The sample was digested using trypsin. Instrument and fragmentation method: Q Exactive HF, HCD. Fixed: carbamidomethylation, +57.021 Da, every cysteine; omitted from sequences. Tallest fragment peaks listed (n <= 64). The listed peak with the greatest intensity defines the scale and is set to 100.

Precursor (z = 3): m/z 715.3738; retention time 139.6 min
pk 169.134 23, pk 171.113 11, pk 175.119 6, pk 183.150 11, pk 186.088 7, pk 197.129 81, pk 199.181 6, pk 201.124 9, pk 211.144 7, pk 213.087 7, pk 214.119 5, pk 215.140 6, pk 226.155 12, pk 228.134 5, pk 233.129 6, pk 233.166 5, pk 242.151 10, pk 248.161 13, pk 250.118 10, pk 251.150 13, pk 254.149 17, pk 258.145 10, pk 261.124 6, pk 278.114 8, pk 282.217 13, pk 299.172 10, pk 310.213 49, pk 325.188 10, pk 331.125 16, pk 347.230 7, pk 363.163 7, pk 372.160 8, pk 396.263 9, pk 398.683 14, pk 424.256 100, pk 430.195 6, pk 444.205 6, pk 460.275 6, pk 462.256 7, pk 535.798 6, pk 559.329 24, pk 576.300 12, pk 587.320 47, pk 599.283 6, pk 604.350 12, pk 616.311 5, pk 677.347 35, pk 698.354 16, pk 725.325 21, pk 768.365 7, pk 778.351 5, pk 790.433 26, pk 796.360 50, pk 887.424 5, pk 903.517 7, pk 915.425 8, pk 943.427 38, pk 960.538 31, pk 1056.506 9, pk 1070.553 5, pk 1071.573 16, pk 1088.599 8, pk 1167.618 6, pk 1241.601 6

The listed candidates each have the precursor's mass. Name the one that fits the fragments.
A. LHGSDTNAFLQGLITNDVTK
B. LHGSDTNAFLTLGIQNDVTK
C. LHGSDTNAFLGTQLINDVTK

Choice A (LHGSDTNAFLQGLITNDVTK).

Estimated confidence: 99%
Ions assigned: y(2) 248.161 | y(3) 347.230 | y(4) 462.256 | y(5) 576.300 | y(6) 677.347 | y(7) 790.433 | y(8) 903.517 | y(9) 960.538 | y(10) 1088.599 | b(2) 251.150 | b(7) 725.325 | b(7) 2+ 363.163 | b(8) 796.360 | b(8) 2+ 398.683 | b(9) 943.427 | b(10) 1056.506 | b(12) 1241.601 | y(10)-NH3 1071.573 | y(10)-H2O 2+ 535.798 | b(8)-H2O 778.351 | a(8) 768.365 | int(LQG) 299.172 | int(DTN) 331.125 | int(TNDV) 430.195